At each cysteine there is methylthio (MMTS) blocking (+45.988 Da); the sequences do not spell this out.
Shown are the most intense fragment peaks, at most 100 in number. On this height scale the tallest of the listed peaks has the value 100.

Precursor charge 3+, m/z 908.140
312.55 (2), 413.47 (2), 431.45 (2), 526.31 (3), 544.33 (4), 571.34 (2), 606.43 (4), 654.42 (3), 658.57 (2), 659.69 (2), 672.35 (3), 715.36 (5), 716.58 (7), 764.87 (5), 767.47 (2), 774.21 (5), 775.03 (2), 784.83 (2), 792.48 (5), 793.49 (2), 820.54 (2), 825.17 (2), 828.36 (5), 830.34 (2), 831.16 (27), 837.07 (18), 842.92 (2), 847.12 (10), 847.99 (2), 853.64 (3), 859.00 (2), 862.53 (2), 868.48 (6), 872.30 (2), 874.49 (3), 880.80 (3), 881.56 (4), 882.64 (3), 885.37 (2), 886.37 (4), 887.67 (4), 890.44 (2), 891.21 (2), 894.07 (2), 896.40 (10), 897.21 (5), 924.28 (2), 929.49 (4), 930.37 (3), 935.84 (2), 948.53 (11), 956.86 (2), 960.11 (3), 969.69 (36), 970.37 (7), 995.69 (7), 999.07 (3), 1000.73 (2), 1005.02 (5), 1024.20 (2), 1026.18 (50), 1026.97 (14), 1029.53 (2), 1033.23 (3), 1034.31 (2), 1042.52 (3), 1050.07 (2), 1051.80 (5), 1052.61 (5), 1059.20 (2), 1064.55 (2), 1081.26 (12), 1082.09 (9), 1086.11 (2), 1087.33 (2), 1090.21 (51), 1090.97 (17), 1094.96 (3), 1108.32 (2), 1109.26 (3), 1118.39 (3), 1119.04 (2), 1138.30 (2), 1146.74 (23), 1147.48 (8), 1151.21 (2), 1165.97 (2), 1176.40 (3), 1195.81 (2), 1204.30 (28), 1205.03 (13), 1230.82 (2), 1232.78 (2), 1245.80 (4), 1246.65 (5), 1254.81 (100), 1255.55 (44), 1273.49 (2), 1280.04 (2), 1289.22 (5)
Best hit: TLTDLQLDYLDLYLIHWPQAYK
Probability: 98%
PTMs: none
Chemical formula: C130H192N28O36
Cleavages seen: 11 of 21
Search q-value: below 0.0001
Peak identities: 606.43 = y5 | 792.48 = y6 | 929.49 = y7 | 1042.52 = y8 | 716.58 = y11++ | 969.69 = y15++ | 1026.18 = y16++ | 1090.21 = y17++ | 1146.74 = y18++ | 1204.30 = y19++ | 1254.81 = y20++ | 837.07 = y20+++ | 544.33 = b5 | 672.35 = b6 | 1059.20 = b17++ | 1081.26 = y17-H2O++ | 526.31 = b5-H2O | 654.42 = b6-H2O | 767.47 = b7-H2O | 793.49 = y6 isotope | 930.37 = y7 isotope

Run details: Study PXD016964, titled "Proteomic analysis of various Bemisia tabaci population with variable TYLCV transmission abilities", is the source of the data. Taxonomy: Bemisia tabaci. Experimental condition: material: whole adult insects; medium: cotton seedlings. Protease for the digest: trypsin. Run on LTQ Orbitrap Velos. Low-resolution MS/MS; allow 0.5 m/z on fragment masses.